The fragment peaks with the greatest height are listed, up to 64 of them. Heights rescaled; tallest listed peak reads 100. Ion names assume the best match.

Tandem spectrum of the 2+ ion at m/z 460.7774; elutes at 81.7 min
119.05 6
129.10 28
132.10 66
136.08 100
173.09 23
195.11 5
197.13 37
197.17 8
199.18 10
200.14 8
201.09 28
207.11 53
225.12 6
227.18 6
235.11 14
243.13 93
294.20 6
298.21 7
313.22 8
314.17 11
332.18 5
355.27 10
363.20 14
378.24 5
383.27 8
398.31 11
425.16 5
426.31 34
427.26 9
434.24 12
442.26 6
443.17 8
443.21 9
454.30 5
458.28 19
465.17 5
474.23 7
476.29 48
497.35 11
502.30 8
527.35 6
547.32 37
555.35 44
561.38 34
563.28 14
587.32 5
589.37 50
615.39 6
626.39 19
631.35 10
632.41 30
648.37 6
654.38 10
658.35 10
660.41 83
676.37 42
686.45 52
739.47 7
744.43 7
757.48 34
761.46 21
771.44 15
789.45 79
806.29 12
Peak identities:
132.10: y(1)
332.18: y(3)
686.45: y(6)
757.48: y(7)
235.11: b(2)
363.20: b(3)
476.29: b(4)
589.37: b(5)
660.41: b(6)
789.45: b(7)
243.13: y(2)-H2O
314.17: y(3)-H2O
427.26: y(4)-H2O
739.47: y(7)-H2O
458.28: b(4)-H2O
771.44: b(7)-H2O
207.11: a(2)
561.38: a(5)
632.41: a(6)
761.46: a(7)
173.09: int(AE-CO)
199.18: int(LI-CO)
200.14: int(AK)
201.09: int(AE)
227.18: int(LI)
298.21: int(LIA)
313.22: int(AKL)
355.27: int(KLI)
426.31: int(AKLI)
136.08: imm(Y)
Best candidate: YAKLIAEL
Confidence in the match: near certain, 98%
Close rivals: none
Theoretical neutral mass: 919.5379 Da
Error: +2.6 ppm
Intensity explained: 70%
Bonds covered: 7 of 7
Species: Homo sapiens
Measured neutral mass: 919.540 Da
Order not fixed by the main ion series: none

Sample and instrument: The sample was sourced from Homo sapiens. The sample: material: primary tumor tissue (large intestine); clinical group: colorectal adenocarcinoma; extract: HLA class I peptides (W6/32 immunoprecipitation). Take into account that no protease digestion was applied to these peptides. Instrument: Orbitrap Ascend.